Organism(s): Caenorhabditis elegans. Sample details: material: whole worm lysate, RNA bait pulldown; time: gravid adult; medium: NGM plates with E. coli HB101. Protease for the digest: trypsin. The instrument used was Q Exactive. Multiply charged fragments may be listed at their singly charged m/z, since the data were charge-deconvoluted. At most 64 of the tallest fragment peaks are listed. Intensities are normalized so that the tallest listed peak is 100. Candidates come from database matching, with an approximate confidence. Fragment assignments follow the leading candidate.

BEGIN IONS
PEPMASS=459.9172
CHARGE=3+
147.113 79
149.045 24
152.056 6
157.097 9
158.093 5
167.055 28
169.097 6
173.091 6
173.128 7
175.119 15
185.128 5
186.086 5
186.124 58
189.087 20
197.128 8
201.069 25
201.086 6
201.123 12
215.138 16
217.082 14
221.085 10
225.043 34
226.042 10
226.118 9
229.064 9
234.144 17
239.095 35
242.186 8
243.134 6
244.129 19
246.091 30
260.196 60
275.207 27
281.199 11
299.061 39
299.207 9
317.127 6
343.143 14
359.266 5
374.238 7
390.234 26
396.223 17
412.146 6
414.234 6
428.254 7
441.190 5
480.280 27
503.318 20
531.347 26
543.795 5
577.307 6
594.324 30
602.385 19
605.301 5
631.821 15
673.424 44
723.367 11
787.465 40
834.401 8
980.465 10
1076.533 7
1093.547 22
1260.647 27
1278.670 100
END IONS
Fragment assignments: 147.11 (y1 +K), 260.20 (y2 +L), 480.28 (y4 +GY), 594.32 (y5 +N), 723.37 (y6 +E), 980.47 (y8 +EQ), 1093.55 (y9 +L), 1278.67 (y11 +GK), 157.10 (b2 +VG), 242.19 (y2-H2O), 834.40 (y7-NH3), 1076.53 (y9-NH3), 1260.65 (y11-H2O), 299.21 (internal-GKL)
Hits:
* VGKLEQENGYLK, 99%
PTMs: none; Elemental formula: C61H100N16O20; Theoretical neutral mass: 1376.7300 Da; Error: -0.2 ppm; Species: Caenorhabditis elegans; Precursor neutral mass: 1376.730 Da; Order not shown by the fragments: E5-Q6, G9-Y10